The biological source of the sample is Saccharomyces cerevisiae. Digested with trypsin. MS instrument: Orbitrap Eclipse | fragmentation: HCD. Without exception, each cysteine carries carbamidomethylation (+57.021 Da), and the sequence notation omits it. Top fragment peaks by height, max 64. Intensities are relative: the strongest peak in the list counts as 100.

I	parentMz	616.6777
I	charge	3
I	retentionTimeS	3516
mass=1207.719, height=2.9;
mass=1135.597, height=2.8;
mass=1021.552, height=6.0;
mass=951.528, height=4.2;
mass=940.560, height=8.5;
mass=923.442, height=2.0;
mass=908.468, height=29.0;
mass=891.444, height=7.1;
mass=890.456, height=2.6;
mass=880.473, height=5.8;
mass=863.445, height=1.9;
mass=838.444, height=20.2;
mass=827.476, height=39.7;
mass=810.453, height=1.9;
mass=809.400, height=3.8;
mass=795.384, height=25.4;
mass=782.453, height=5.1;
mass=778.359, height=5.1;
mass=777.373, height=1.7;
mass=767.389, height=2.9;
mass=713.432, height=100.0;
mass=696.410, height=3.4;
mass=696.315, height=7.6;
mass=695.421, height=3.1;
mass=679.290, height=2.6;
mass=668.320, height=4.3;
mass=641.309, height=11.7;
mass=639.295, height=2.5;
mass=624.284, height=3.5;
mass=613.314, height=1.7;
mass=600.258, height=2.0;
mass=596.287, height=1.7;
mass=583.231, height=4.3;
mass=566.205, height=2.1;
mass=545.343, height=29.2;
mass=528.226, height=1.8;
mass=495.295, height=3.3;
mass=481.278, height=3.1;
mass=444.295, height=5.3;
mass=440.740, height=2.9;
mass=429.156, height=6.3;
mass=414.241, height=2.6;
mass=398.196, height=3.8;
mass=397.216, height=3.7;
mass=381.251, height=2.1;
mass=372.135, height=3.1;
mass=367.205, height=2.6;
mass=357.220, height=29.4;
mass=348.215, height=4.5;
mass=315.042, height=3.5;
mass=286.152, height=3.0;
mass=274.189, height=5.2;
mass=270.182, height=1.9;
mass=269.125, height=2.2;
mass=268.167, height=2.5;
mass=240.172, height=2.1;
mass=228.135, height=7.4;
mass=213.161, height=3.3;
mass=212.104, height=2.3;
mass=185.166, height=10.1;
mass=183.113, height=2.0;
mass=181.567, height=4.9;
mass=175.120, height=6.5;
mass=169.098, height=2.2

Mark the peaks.
175.120 -> y1 | 274.189 -> y2 | 444.295 -> y3 | 545.343 -> y4 | 713.432 -> y6 | 357.220 -> y6++ | 827.476 -> y7 | 414.241 -> y7++ | 940.560 -> y8 | 1207.719 -> y11 | 213.161 -> b2 | 270.182 -> b3 | 481.278 -> b5 | 641.309 -> b6 | 795.384 -> b8 | 908.468 -> b9 | 1021.552 -> b10 | 1135.597 -> b11 | 695.421 -> y6-H2O | 696.410 -> y6-NH3 | 348.215 -> y6-H2O++ | 810.453 -> y7-NH3 | 624.284 -> b6-NH3 | 777.373 -> b8-H2O | 778.359 -> b8-NH3 | 890.456 -> b9-H2O | 891.444 -> b9-NH3 | 185.166 -> a2 | 613.314 -> a6 | 767.389 -> a8 | 880.473 -> a9 | 169.098 -> internal-PA | 212.104 -> internal-PN | 228.135 -> internal-IN | 268.167 -> internal-PGI | 269.125 -> internal-GPN | 372.135 -> internal-PNC | 381.251 -> internal-PGII | 429.156 -> internal-GPNC | 495.295 -> internal-PGIIN | 639.295 -> internal-PNCPGI

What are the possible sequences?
{"LVGPNCPGIINPATK(ac)VR": "99%"}